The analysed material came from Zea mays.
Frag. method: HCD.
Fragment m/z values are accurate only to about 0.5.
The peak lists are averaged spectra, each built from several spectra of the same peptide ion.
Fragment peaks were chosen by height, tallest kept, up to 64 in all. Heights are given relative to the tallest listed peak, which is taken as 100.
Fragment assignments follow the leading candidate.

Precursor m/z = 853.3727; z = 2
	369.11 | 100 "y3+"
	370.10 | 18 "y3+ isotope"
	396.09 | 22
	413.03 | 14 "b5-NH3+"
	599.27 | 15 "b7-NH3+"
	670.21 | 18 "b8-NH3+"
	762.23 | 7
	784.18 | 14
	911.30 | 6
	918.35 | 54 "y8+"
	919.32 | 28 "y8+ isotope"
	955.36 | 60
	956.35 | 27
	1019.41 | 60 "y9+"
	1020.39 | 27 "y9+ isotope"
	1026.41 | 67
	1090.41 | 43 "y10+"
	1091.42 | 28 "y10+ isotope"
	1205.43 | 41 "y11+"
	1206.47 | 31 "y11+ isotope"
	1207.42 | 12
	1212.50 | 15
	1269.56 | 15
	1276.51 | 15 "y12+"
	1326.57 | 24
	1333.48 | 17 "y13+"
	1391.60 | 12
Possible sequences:
1. SNNGGADATASM[Oxidation]MLHGR [more likely than not]
2. SNNGGADATASMM[Oxidation]LHGR [less likely]
Localization is not certain.